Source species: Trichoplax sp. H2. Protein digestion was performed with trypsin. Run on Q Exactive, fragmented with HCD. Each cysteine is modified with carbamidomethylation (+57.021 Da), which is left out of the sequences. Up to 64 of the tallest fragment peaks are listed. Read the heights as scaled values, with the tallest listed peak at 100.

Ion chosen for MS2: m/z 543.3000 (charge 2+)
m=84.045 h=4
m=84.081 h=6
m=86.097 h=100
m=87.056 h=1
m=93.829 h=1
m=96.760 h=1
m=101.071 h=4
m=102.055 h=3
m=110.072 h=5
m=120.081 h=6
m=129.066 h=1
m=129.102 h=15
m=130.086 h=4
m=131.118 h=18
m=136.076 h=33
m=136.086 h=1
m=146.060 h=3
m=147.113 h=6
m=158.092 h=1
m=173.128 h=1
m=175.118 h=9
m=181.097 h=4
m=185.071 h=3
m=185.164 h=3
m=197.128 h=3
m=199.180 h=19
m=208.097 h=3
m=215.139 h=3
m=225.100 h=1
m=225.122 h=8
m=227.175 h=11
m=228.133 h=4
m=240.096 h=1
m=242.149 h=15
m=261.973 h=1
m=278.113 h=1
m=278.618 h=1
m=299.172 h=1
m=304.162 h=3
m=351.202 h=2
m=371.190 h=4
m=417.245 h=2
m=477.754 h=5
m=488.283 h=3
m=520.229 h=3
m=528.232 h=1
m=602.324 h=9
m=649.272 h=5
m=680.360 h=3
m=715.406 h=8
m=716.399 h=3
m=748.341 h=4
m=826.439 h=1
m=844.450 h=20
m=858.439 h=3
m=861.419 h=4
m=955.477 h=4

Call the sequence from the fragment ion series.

The precursor, m/z 543.3000 with charge state 2+, has neutral mass 1084.585 Da.

y series from the C-terminal end, starting value H2O + H+ (19.018):
y1 175.118: +156.100 = R
y2 304.162: +129.044 = E
y3 417.245: +113.083 = L/I
y4 488.283: +71.038 = A
y5 602.324: +114.041 = N
y6 715.406: +113.082 = L/I
y7 844.450: +129.044 = E
Taking the last y ion from MH+ leaves 241.14 = a gap that fits L/I + Q (order open)

b ladder, starting at 1.007 for a proton, read from the N-terminus:
b2 242.149: +241.142 = a gap that fits L/I + Q (order open)
b3 371.190: +129.041 = E

From these steps alone: (241.142 Da)ELNALER. Mass does not tell L from I, so L stands for either.

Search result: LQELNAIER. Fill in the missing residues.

- LQ: calculated 241.143, observed 241.142
Total: 1084.588 Da calculated, 1084.585 Da from the precursor.

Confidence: 0.99
Fragment matches: 84.045: imm. E-H2O, 86.097: imm. L/I, 87.056: imm. N, 101.071: imm. Q, 102.055: imm. E, 158.092: y1-NH3, 175.118: y1, 225.122: b2-NH3, 228.133: internal LN, 242.149: b2, 299.172: internal LNA, 304.162: y2, 371.190: b3, 417.245: y3, 477.754: y8-H2O^2+, 488.283: y4, 602.324: y5, 715.406: y6, 826.439: y7-H2O, 844.450: y7, 955.477: y8-NH3